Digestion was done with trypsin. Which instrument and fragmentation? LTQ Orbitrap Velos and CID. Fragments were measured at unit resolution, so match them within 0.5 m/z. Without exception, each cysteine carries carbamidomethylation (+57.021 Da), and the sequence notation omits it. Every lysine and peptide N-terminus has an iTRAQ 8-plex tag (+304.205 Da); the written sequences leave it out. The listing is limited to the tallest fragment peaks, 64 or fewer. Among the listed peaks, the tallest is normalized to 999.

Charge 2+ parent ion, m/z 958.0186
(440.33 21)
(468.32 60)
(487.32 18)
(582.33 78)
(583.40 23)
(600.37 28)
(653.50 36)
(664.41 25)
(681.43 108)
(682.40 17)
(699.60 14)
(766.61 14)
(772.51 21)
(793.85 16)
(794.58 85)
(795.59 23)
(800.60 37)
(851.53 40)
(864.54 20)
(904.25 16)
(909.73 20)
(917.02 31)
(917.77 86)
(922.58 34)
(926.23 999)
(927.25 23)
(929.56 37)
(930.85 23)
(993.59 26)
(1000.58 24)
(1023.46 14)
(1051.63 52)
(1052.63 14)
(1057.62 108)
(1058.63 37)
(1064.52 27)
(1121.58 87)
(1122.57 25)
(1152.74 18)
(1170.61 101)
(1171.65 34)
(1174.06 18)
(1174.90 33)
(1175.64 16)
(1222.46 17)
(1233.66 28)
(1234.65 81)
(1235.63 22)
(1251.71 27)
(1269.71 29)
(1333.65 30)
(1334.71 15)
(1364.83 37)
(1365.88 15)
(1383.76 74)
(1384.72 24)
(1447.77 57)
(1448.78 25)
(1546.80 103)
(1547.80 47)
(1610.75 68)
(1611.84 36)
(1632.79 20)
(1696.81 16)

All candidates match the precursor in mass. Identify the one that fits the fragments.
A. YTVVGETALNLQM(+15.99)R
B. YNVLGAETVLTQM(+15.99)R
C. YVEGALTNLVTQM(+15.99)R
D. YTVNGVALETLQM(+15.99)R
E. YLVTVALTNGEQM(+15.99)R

Option: B; peptide: YNVLGAETVLTQM(+15.99)R. b and y ions matched in the spectrum: 2 for A, 18 for B, 4 for C, 6 for D and 6 for E.

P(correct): 0.99
Fragment matches: 440.33 -> a(1); 468.32 -> b(1); 582.33 -> b(2); 583.40 -> b(2) iso1; 653.50 -> a(3); 681.43 -> b(3); 682.40 -> b(3) iso1; 794.58 -> b(4); 795.59 -> b(4) iso1; 851.53 -> b(5); 864.54 -> y(7); 922.58 -> b(6); 993.59 -> y(8); 1051.63 -> b(7); 1052.63 -> b(7) iso1; 1064.52 -> y(9); 1121.58 -> y(10); 1122.57 -> y(10) iso1; 1152.74 -> b(8); 1233.66 -> b(9)-18; 1234.65 -> y(11); 1235.63 -> y(11) iso1; 1251.71 -> b(9); 1333.65 -> y(12); 1334.71 -> y(12) iso1; 1364.83 -> b(10); 1365.88 -> b(10) iso1